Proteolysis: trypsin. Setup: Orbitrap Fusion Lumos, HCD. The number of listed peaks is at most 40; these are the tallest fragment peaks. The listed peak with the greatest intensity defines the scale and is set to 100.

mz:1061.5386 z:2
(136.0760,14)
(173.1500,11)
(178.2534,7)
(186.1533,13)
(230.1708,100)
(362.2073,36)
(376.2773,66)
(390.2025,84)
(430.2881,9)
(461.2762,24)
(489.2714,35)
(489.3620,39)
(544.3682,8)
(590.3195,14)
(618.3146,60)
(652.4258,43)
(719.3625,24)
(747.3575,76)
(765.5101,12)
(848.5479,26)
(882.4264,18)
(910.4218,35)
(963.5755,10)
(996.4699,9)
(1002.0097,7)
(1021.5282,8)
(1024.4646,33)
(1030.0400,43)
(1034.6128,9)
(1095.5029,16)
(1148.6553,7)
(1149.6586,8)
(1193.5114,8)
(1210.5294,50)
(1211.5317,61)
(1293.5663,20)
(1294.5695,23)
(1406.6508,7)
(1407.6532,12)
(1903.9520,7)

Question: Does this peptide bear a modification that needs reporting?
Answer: Yes. Reportable: a TMT 6/10/11-plex tag on the N-terminus, carbamidomethylation on C1, oxidation on M9 and a TMT 6/10/11-plex tag on K13.

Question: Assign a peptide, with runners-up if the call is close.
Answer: {"(tmt)-C(cam)VEEYNADM(ox)IYLK(tmt)": "99%"}

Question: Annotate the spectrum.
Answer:
ion	m/z
y1	376.2773
y2	489.3620
y3	652.4258
y4	765.5101
b1	390.2025
b2	489.2714
b3	618.3146
b4	747.3575
b5	910.4218
b6	1024.4646
b7	1095.5029
b8	1210.5294
y5-CH4SO	848.5479
y6-CH4SO	963.5755
y7-CH4SO	1034.6128
y8-CH4SO	1148.6553
b8-NH3	1193.5114
b9-CH4SO	1293.5663
b10-CH4SO	1406.6508
a1	362.2073
a2	461.2762
a3	590.3195
a4	719.3625
a5	882.4264
a6	996.4699
imm. Y	136.0760
tag ion	230.1708
y8-CH4SO+i	1149.6586
b8+i	1211.5317
b9-CH4SO+i	1294.5695
b10-CH4SO+i	1407.6532

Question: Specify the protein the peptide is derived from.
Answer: CO dehydrogenase/acetyl-CoA synthase delta subunit, TIM barrel (Dhaf_2793, B8FX98), residues 89 to 101.